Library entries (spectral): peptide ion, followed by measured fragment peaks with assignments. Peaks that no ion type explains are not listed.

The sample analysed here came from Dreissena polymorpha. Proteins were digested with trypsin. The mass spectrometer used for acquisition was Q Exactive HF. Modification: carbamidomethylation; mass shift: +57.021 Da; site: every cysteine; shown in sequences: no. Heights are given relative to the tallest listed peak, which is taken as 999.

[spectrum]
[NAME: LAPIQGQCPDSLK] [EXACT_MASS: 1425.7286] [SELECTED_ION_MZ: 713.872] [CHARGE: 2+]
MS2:
101.071: 112 Imm-Q
129.102: 286 y1-H2O
130.087: 87 y1-NH3
141.102: 34 internal-AP-CO
147.113: 155 y1
157.134: 155 a2
169.097: 42 internal-AP
173.129: 44 internal-SL-CO
183.113: 66 internal-SL-H2O
183.149: 999 internal-PI-CO
185.129: 79 b2
201.123: 19 internal-SL
211.144: 328 internal-PI
213.087: 30 internal-PD
242.149: 45 internal-IQ
260.197: 63 y2
282.108: 35 internal-PDS-H2O
282.181: 88 b3
300.118: 41 internal-PDS
314.145: 61 internal-QGQ
339.202: 220 internal-PIQ
347.229: 147 y3
373.117: 32 internal-CPD
396.222: 18 internal-PIQG
507.736: 87 y9-H2O++
541.300: 46 y5-H2O
559.308: 367 y5
621.811: 125 y11++
702.315: 35 y6-NH3
719.340: 192 y6
830.370: 43 y7-NH3
847.401: 52 y7
904.420: 542 y8
1014.469: 106 y9-H2O
1015.452: 466 y9-NH3
1032.478: 280 y9
1145.558: 130 y10
1242.606: 80 y11
Conf.: very high, 99%

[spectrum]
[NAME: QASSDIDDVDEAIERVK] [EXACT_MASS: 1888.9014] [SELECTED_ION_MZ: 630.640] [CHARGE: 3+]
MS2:
130.086: 407 y1-NH3
147.113: 654 y1
172.108: 309 a2
183.077: 119 b2-NH3
200.103: 125 b2
290.099: 140 internal-SSD
402.282: 141 y3
471.182: 325 b5-H2O
531.321: 287 y4
584.270: 255 b6-H2O
644.406: 367 y5
644.825: 285 y11++
715.452: 680 y6
814.327: 396 b8-H2O
844.493: 433 y7
959.520: 999 y8
1028.430: 119 b10-H2O
1058.587: 142 y9
1288.646: 264 y11
Conf.: very high, 99%

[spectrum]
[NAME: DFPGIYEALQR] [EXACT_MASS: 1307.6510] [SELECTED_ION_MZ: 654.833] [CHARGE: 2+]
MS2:
101.071: 134 Imm-Q
120.081: 407 Imm-F
127.087: 153 internal-PG-CO
136.076: 286 Imm-Y
143.118: 62 internal-GI-CO
155.081: 886 internal-PG
158.092: 86 y1-NH3
171.113: 62 internal-GI
175.119: 469 y1
235.107: 514 a2
242.149: 99 internal-LQ
263.102: 95 b2
268.166: 264 internal-PGI
286.149: 33 y2-NH3
303.176: 74 y2
416.261: 66 y3
487.298: 301 y4
523.786: 189 y9++
616.341: 325 y5
779.405: 999 y6
892.493: 210 y7
949.511: 626 y8
1046.564: 422 y9
Conf.: very high, 99%

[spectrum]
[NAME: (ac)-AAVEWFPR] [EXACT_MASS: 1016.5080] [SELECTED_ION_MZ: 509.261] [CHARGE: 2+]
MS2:
72.081: 999 Imm-V
114.056: 60 b1
120.081: 168 Imm-F
143.118: 343 internal-AV-CO
159.092: 77 Imm-W
171.113: 139 internal-AV
175.119: 204 y1
185.092: 585 b2
201.124: 150 internal-VE-CO
229.117: 78 internal-VE
255.145: 403 y2-NH3
256.167: 210 a3
272.171: 413 y2
284.159: 315 b3
300.154: 40 internal-AVE
402.213: 45 y3-NH3
419.239: 274 y3
605.319: 795 y4
716.349: 52 y5-H2O
734.363: 859 y5
833.433: 134 y6
Conf.: very high, 99%